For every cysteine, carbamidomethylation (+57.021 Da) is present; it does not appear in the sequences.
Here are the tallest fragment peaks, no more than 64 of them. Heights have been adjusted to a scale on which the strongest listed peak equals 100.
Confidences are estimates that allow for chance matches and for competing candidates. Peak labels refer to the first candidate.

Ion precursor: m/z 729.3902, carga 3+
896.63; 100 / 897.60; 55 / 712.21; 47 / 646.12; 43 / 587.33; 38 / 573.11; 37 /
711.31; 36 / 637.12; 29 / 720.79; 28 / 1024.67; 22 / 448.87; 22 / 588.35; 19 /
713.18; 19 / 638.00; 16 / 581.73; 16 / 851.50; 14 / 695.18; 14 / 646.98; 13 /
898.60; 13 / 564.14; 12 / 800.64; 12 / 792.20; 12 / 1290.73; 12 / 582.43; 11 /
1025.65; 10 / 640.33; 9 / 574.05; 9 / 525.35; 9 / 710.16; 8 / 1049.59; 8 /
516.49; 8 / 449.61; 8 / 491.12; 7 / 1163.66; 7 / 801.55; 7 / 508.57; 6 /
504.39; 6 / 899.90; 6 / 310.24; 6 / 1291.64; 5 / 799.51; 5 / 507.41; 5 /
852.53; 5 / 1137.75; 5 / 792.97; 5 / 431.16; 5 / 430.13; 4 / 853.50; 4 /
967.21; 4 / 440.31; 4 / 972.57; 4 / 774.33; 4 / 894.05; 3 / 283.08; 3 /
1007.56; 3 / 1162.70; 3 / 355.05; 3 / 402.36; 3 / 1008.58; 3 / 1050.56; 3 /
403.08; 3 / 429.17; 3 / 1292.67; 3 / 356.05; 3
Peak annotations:
310.24  a3
448.87  y10²⁺
525.35  b10²⁺ or a5
573.11  b11-H2O²⁺
581.73  b11²⁺
587.33  y7
588.35  y7 M+1
637.12  b12-H2O²⁺
640.33  b6
646.12  b12²⁺
799.51  y9
800.64  b15²⁺
851.50  b8
852.53  b8 M+1
896.63  y10
897.60  y10 M+1
1024.67  y11
1025.65  y11 M+1
1049.59  b10
1050.56  b10 M+1
1137.75  y12
1162.70  b11
1290.73  b12
1291.64  b12 M+1
Possible sequences:
#1 HTVTNSPNPTLQPVIPGGAASK [highly likely, 90%]
Theoretical neutral mass: 2185.1491 Da | Share of listed intensity explained: 57% | Cleavages seen: 7 of 21 | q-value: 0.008 | Protein: SWI/SNF chromatin-remodeling complex subunit SNF5 (SNF5, P18480) | Taxon: Saccharomyces cerevisiae | Precursor neutral mass: 2185.149 Da | Cleavage: one end was not made by the enzyme | Residues whose order the peaks leave open: H1-S6, P7-N8, P9-T10, V14-I15, P16-K22

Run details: Source species: Saccharomyces cerevisiae. Recorded for this sample: material: Snf2-GFP affinity purification; extract: GFP nanobody pull-down, in-gel trypsin digest. Digestion: trypsin. Instrument of acquisition: Orbitrap Fusion. The fragment scans are low resolution (about ±0.5 m/z).